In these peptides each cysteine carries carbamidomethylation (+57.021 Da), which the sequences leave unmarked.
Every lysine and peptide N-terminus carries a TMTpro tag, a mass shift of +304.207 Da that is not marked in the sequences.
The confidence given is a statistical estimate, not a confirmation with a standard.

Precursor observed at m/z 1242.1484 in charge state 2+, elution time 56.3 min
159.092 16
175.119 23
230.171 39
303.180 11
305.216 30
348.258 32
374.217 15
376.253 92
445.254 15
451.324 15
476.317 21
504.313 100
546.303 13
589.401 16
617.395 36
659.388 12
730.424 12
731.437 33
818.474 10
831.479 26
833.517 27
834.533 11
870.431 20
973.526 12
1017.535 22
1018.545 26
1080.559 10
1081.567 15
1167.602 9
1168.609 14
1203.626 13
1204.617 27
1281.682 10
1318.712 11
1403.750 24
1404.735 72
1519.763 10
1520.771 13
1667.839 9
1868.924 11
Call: AQINSFDSLWGETALTAAAGR (0.99)
Modified residues: only the fixed ones
Formula: C103[13C]7H172N28[15N]2O35
Share of listed intensity explained: 63%
Backbone bonds with an ion: 16 of 20
Protein's organism: Mus musculus
Neutral mass: 2482.282 Da
Stretches of unproven order: F6-S8, G11-E12, A19-G20
Identified fragments:
159.092 16 imm(W)
175.119 23 y1+
230.171 39 ?
303.180 11 y3+
305.216 30 cleaved tag
348.258 32 a1+
374.217 15 y4+
376.253 92 b1+
445.254 15 y5+
451.324 15 ?
476.317 21 a2+
504.313 100 b2+
546.303 13 y6+
589.401 16 a3+
617.395 36 b3+
659.388 12 y7+
730.424 12 y8+
731.437 33 b4+
818.474 10 b5+
831.479 26 y9+
833.517 27 ?
834.533 11 ?
870.431 20 ?
973.526 12 ?
1017.535 22 y11+
1018.545 26 y11+ iso1
1080.559 10 ?
1081.567 15 ?
1167.602 9 b8+
1168.609 14 ?
1203.626 13 y12+
1204.617 27 ?
1281.682 10 ?
1318.712 11 ?
1403.750 24 ?
1404.735 72 ?
1519.763 10 ?
1520.771 13 ?
1667.839 9 ?
1868.924 11 ?

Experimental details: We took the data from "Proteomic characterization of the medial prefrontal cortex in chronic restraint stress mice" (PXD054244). The sample analysed here came from Mus musculus. Experimental condition: material: medial prefrontal cortex. The protease here was trypsin. Instrument | Orbitrap Fusion Lumos.